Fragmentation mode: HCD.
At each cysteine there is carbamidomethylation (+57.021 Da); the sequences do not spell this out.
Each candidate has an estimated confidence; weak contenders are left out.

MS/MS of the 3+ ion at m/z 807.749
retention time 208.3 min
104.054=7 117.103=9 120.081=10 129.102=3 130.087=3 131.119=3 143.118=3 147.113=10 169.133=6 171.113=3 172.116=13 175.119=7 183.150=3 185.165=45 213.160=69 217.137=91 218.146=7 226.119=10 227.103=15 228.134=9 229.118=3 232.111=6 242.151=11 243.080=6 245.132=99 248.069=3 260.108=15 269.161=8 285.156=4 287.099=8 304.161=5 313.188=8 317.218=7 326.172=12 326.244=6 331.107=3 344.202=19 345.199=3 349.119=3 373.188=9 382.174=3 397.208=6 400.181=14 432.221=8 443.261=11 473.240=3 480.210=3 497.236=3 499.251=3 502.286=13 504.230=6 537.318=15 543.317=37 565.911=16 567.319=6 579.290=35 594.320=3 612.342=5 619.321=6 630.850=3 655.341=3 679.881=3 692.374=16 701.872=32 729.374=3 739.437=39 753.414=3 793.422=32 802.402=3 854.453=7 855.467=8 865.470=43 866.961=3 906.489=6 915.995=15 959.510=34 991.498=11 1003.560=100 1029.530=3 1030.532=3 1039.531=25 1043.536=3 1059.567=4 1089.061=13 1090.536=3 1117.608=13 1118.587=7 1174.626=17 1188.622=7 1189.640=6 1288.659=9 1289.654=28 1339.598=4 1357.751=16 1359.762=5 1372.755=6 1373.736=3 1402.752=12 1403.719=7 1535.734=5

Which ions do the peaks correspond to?
245.13 is b2 | 217.14 is a2 | 865.47 is y16++ | 739.44 is y7 | 543.32 is y5 | 959.51 is y18++ | 1039.53 is y19++ | 344.20 is b3 | 1357.75 is y13 | 916.00 is y17++ | 1089.06 is y20++ | 326.17 is IDP internal | 147.11 is y1 | 120.08 is immonium F | 373.19 is PQF internal | 104.05 is immonium M | 317.22 is y3 | 619.32 is PHGVID internal | 397.21 is PEVA internal | 504.23 is b4 | 630.85 is y12++ | 129.10 is y1-H2O | 349.12 is CST internal | 331.11 is CST-H2O internal | 130.09 is y1-NH3

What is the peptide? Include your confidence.
* MLVCSTPQFPHGVIDPVPEVAK - high

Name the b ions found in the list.
b2, b3 and b4.

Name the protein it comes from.
Sphingosine-1-phosphate lyase 1 (SGPL1, O95470), residues 282 to 303.